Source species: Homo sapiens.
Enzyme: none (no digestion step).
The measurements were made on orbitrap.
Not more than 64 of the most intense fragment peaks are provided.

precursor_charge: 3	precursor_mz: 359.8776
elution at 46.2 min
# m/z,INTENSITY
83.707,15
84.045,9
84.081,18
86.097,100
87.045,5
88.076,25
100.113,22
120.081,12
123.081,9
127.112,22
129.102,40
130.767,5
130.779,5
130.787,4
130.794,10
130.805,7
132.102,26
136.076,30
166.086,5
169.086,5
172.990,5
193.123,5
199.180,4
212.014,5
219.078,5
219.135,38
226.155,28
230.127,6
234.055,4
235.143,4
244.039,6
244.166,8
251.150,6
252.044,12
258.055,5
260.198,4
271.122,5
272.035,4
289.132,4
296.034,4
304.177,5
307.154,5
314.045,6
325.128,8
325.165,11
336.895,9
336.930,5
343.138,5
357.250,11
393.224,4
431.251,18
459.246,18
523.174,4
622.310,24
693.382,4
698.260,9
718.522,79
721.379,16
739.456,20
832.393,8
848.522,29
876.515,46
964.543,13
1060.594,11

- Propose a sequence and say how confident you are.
  HLAHYVPKI
Reliability: very strong

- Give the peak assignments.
  y1 132.102, y2 260.198, y3 357.250, b2 251.150, b4 459.246, b4^2 230.127, b5 622.310, b6 721.379, b3-H2O 304.177, a4 431.251, a6 693.382, K-NH3 immonium 84.081, L/I immonium 86.097, Y immonium 136.076

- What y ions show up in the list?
  y1, y2 and y3.

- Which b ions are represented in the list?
  b2, b4, b5 and b6.

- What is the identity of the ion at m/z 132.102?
  m/z 132.102 is y1: the last residue (I), charge 1+.

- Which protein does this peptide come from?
  E3 ubiquitin-protein ligase UBR2 (UBR2, Q8IWV8), residues 41 to 49.